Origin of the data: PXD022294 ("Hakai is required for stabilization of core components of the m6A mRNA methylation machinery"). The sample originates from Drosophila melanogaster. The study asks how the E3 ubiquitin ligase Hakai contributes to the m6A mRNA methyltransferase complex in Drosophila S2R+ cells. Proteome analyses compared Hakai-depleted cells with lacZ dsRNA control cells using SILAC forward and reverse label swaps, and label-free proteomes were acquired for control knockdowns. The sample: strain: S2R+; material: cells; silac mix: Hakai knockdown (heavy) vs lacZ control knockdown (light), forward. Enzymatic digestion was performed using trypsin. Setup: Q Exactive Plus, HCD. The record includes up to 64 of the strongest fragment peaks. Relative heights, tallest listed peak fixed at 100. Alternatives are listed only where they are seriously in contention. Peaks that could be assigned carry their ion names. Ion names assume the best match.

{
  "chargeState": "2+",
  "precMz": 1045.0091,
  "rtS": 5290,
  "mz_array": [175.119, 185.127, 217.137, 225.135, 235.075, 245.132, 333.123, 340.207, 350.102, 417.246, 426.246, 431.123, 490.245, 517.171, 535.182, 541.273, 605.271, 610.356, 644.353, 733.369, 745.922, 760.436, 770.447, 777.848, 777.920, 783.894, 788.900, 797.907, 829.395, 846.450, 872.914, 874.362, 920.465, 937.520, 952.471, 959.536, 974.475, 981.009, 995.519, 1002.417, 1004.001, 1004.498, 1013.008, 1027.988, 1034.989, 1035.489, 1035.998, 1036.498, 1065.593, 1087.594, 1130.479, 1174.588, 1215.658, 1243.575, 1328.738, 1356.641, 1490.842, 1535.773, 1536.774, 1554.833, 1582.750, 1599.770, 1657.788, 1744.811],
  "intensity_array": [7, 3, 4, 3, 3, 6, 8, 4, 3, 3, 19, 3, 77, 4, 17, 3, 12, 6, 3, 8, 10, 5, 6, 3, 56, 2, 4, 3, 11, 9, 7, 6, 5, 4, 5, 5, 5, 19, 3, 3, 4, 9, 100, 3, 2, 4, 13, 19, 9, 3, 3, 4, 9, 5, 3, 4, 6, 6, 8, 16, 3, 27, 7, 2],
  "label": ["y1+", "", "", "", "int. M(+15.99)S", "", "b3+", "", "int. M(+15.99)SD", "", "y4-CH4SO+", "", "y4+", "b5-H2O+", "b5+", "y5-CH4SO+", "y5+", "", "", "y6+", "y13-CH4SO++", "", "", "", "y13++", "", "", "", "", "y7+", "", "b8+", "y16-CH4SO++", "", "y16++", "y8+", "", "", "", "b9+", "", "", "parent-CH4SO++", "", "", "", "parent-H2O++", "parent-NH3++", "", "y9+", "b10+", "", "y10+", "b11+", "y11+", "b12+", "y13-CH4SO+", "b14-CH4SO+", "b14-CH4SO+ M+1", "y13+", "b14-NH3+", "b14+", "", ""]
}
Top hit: NAM(+15.99)SDPEIQQILKDPAM(+15.99)R (prob. 99%)
Modified residues: oxidation on M3 and oxidation on M17; Precursor error: +2.7 ppm; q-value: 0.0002; Neutral mass: 2088.004 Da; Stretches of unproven order: N1-A2, S4-D5, P6-E7, P15-M17